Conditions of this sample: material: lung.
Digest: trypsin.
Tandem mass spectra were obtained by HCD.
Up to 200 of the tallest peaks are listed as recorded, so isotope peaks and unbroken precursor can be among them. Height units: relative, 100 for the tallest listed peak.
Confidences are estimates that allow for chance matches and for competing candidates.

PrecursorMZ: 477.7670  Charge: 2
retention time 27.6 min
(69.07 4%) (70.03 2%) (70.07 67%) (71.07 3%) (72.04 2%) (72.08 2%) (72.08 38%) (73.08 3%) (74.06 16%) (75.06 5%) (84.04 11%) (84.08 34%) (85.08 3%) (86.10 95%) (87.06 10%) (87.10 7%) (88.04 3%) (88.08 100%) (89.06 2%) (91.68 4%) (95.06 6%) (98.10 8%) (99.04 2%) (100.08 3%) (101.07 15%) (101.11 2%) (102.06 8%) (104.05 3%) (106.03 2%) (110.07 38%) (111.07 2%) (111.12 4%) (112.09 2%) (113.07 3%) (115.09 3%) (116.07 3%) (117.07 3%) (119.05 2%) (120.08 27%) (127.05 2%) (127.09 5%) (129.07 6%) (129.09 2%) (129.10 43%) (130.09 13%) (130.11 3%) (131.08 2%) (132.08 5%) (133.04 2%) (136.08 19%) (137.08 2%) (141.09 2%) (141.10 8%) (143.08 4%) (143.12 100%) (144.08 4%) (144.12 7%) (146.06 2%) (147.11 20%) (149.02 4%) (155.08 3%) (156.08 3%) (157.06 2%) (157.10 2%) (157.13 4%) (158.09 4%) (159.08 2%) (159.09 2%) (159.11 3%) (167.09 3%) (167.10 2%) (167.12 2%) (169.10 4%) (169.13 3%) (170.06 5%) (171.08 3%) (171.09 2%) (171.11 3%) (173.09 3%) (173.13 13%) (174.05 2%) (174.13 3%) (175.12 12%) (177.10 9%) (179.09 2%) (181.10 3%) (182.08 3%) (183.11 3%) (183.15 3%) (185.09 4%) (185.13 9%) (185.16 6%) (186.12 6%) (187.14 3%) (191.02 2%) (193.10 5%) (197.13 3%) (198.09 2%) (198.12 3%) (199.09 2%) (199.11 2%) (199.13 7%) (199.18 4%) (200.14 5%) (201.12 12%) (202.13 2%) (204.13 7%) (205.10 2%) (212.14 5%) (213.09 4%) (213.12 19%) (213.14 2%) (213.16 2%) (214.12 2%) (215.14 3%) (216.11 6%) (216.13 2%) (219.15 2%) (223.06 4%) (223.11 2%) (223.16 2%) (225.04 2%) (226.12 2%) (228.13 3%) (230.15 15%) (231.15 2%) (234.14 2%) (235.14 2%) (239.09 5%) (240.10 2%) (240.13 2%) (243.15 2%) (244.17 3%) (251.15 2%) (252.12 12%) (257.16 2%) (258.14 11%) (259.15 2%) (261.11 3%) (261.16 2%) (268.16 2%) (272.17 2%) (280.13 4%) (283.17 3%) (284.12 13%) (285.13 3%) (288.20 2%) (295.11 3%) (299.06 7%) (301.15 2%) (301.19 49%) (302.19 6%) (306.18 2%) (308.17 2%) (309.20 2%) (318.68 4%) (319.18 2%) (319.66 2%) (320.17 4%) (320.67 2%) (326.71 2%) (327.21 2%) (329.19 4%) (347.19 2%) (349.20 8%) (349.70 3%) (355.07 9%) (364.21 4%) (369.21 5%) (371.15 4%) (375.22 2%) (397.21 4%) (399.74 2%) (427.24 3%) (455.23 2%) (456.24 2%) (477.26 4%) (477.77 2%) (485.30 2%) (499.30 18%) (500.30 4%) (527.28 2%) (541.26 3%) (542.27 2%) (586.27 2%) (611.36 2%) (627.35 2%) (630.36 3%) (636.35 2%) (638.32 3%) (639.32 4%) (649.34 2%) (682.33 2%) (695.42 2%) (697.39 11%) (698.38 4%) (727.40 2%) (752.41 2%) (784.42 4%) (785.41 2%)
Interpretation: (cam)-LSPDAIPGK
Estimated confidence: moderate, 70%
Explained peaks:
y1: 147.11
y2: 204.13
y3: 301.19
y5: 485.30
y7: 697.39
y7^2: 349.20
y8: 784.42
b1: 171.11
b2: 258.14
b5: 541.26
y1-18: 129.10
y1-17: 130.09
y2-18: 186.12
y3-18: 283.17
b2-18: 240.13
a1: 143.12
a2: 230.15
parent^2: 477.77
internal-IPG: 268.16
internal-PDA: 284.12
internal-SPDA: 371.15
internal-PDAI: 397.21
Imm-P: 70.07
Imm-K-17: 84.08
Imm-L/I: 86.10
Imm-D: 88.04
Imm-K: 101.11
Imm-P isotope: 71.07
Imm-K-17 isotope: 85.08
Imm-L/I isotope: 87.10
y1-18 isotope: 130.11
a1 isotope: 144.12
b2 isotope: 259.15
internal-PDA isotope: 285.13
y3 isotope: 302.19
y7^2 isotope: 349.70
b5 isotope: 542.27
y7 isotope: 698.38